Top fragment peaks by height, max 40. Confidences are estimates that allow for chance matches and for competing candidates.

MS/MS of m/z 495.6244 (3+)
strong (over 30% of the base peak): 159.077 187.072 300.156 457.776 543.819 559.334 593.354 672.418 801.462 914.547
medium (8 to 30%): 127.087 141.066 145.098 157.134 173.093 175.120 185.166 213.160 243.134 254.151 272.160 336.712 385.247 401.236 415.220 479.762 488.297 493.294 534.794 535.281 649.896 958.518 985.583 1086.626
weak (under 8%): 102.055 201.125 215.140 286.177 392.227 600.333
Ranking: {"GELVTAIELANAKR": "99%"}
Elemental formula: C64H113N19O21
Share of listed intensity explained: 85%
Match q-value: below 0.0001
Assignments:
immonium E 102.055
internal TA-28 145.098
a2 159.077
internal TA 173.093
y1 175.120
internal LV-28 185.166
b2 187.072
internal VT 201.125
internal LV 213.160
internal EL-28 215.140
internal EL 243.134
a3 272.160
internal TAI 286.177
b3 300.156
y6^2 336.712
internal LVTA 385.247
y7-18^2 392.227
y7^2 401.236
internal TAIE 415.220
y8^2 457.776
y4 488.297
y9^2 493.294
y10^2 543.819
y5 559.334
y11^2 593.354
y12^2 649.896
y6 672.418
y7 801.462
y8 914.547
y9 985.583
y10 1086.626

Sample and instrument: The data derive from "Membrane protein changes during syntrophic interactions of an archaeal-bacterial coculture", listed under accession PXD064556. The study covers Nitratidesulfovibrio vulgaris str. Hildenborough and Methanococcus maripaludis S2. Conditions of this sample: material: whole cells; medium: CCMA medium, anaerobic, 37 °C; time: stationary phase. The peptides come from proteins digested with trypsin. Acquired on Orbitrap Exploris 480 with HCD.